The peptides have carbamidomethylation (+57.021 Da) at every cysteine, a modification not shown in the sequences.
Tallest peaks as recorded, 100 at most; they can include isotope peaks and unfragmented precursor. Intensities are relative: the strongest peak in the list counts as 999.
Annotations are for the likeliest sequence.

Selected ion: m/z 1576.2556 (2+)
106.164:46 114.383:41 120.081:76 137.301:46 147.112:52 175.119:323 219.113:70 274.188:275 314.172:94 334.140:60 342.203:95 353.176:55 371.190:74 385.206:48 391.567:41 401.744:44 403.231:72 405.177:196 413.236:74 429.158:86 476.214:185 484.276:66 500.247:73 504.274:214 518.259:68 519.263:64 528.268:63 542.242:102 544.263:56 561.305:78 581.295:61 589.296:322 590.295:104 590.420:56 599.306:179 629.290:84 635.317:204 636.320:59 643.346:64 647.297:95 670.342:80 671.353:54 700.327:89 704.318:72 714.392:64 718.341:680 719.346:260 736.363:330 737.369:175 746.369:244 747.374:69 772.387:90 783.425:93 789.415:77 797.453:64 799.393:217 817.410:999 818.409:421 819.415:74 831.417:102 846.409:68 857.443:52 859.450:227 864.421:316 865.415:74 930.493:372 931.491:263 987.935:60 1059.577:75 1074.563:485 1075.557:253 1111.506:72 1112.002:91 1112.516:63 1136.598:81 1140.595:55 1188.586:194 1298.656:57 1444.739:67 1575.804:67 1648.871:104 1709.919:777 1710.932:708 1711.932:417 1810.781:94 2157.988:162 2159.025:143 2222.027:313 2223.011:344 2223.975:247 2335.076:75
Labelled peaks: 175.12 -> y1, 274.19 -> y2, 403.23 -> y3, 504.27 -> y4, 635.32 -> y5, 736.36 -> y6, 864.42 -> y7, 1074.56 -> y9, 2222.03 -> y20, 1111.51 -> y20²⁺, 219.11 -> b2, 405.18 -> b4, 476.21 -> b5, 589.30 -> b6, 718.34 -> b7, 817.41 -> b8, 930.49 -> b9, 846.41 -> y7-H2O, 700.33 -> b7-H2O, 799.39 -> b8-H2O, 2157.99 -> b21-NH3, 561.31 -> a6, 789.42 -> a8, 314.17 -> internal ALE, 334.14 -> internal FAD, 342.20 -> internal LEV, 371.19 -> internal ADAL, 413.24 -> internal ALEV, 120.08 -> immonium F, 590.30 -> b6 M+1, 636.32 -> y5 M+1, 719.35 -> b7 M+1, 737.37 -> y6 M+1, 818.41 -> b8 M+1, 819.42 -> b8 M+2, 931.49 -> b9 M+1, 1112.00 -> y20²⁺ M+1
Proposed sequence: AFADALEVIPM[Oxidation]ALSENSGMNPIQTMTEVR (confidence 45%); AFADALEVIPMALSENSGM[Oxidation]NPIQTMTEVR (confidence 40%)
Same sequence; the site is what is uncertain.
Measured neutral mass: 3150.497 Da

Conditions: The sample under study is from Homo sapiens. Sample conditions: material: cell line; strain: SKOV3IP1. Digestion enzyme: trypsin. The peptide ions were fragmented by HCD.